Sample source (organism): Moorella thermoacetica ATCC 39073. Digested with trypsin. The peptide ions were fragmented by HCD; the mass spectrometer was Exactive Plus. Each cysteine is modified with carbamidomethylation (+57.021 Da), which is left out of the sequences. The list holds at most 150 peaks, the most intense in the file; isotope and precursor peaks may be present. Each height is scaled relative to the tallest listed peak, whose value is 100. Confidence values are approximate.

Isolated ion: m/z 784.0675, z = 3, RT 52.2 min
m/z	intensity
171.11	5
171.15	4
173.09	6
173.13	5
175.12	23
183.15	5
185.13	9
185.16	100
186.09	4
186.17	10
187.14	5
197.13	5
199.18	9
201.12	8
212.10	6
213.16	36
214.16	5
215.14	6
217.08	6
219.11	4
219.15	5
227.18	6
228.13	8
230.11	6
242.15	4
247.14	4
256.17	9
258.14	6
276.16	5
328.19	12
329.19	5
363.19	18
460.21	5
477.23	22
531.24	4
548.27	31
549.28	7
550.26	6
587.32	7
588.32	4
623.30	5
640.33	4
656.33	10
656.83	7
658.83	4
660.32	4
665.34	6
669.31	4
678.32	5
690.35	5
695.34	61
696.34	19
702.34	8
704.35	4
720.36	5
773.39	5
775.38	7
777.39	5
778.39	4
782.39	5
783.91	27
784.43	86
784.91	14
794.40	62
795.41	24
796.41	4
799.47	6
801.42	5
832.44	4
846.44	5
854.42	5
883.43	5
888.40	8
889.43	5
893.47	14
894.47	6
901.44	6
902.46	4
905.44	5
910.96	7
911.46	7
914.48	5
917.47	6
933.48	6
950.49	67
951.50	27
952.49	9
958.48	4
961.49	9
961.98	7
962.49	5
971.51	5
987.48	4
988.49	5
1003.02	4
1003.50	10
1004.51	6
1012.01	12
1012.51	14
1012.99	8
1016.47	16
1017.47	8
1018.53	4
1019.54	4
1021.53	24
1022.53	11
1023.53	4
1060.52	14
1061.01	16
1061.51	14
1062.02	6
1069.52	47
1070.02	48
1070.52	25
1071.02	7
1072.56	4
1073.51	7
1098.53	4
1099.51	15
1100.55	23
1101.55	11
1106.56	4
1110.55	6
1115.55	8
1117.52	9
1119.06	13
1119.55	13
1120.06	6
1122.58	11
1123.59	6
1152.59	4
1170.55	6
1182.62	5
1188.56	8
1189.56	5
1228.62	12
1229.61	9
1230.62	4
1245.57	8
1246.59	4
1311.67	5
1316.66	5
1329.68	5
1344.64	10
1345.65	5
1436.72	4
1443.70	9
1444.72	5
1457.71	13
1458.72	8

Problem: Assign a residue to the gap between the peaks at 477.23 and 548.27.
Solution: For a gap of 71.04, the match is alanine (A), with residue mass 71.04.

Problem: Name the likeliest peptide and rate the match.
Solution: IVDTTLRDGEQTAGVVFANSEK, probability 99%

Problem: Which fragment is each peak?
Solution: 185.16 is a2, 950.49 is y9, 794.40 is y7, 695.34 is y6, 1070.02 is y20++ isotope, 1069.52 is y20++, 213.16 is b2, 548.27 is y5, 951.50 is y9 isotope, 1070.52 is y20++ 2nd isotope, 795.41 is y7 isotope, 1021.53 is y10, 1100.55 is b10, 477.23 is y4, 696.34 is y6 isotope, 363.19 is y3, 1061.01 is y20-H2O++ isotope, 1012.51 is y19++ isotope, 893.47 is y8, 1060.52 is y20-H2O++, 1061.51 is y20-H2O++ 2nd isotope, 1119.06 is y21++, 1457.71 is b14, 1119.55 is y21++ isotope, 328.19 is b3, 1012.01 is y19++, 1228.62 is b11, 1022.53 is y10 isotope, 1101.55 is b10 isotope, 1122.58 is y11, 1003.50 is y19-NH3++, 186.17 is a2 isotope, 656.33 is b12-H2O++, 256.17 is internal GVV, 952.49 is y9 2nd isotope, 961.49 is y18++, 1458.72 is b14 isotope, 228.13 is internal AGV, 1071.02 is y20++ 3rd isotope, 656.83 is b12-H2O++ isotope, 961.98 is y18++ isotope, 910.96 is y17++, 911.46 is y17++ isotope, 1123.59 is y11 isotope, 215.14 is internal TL, 894.47 is y8 isotope, 799.47 is b7, 258.14 is y2-H2O, 217.08 is internal DT, 665.34 is b12++, 1120.06 is y21++ 2nd isotope, 933.48 is y9-NH3, 173.09 is y3-H2O++, 230.11 is y4-H2O++, 1062.02 is y20-H2O++ 3rd isotope, 1110.55 is y21-NH3++, 1311.67 is b12-H2O, 720.36 is b14-H2O++, 214.16 is b2 isotope, 854.42 is y16++, 971.51 is b9, 1329.68 is b12, 187.14 is internal TL-CO, 914.48 is b8, 197.13 is internal TL-H2O, 690.35 is y13++, 219.15 is internal VF-CO, 329.19 is b3 isotope, 276.16 is y2, 962.49 is y18++ 2nd isotope, 460.21 is y4-NH3, 1072.56 is a10, 1023.53 is y10 2nd isotope, 531.24 is y5-NH3, 1003.02 is y19-H2O++, 219.11 is internal FA, 247.14 is internal VF, 796.41 is y7 2nd isotope, 1436.72 is y14, 186.09 is internal AN